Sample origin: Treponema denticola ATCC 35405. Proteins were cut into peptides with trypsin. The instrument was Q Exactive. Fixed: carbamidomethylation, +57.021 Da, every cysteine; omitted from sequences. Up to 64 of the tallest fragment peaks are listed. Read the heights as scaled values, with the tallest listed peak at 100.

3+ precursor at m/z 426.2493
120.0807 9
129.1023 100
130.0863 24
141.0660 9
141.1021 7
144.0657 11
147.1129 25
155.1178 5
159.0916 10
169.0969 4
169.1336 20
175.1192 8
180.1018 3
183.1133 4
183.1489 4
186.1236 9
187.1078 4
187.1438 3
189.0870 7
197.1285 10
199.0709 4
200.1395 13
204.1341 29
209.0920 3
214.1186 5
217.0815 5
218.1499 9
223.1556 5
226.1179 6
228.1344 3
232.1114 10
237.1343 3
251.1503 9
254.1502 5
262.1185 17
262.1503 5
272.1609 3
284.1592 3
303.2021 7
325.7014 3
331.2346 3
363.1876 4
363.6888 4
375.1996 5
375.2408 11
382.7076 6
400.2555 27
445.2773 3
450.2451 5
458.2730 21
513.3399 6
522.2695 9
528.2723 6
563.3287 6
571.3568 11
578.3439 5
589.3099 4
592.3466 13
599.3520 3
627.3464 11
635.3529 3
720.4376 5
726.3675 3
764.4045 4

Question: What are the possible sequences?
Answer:
1. ADKGGVVHLPVGK (confident, 98%)

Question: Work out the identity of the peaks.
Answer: 129.1023 -> y1-18, 204.1341 -> y2, 400.2555 -> y4, 147.1129 -> y1, 130.0863 -> y1-17, 375.2408 -> y7^2+, 627.3464 -> b7, 186.1236 -> y2-18, 303.2021 -> y3, 513.3399 -> y5, 528.2723 -> b6, 382.7076 -> b8^2+, 214.1186 -> int GGV, 254.1502 -> int PVG, 187.1078 -> y2-17, 764.4045 -> b8, 599.3520 -> a7, 325.7014 -> y6^2+

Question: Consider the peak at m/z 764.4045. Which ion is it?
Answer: You are looking at b8 at m/z 764.4045, which corresponds to the first 8 residues (ADKGGVVH), charge 1+.

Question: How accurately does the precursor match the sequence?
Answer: -3.0 ppm, based on a calculated m/z of 426.2506.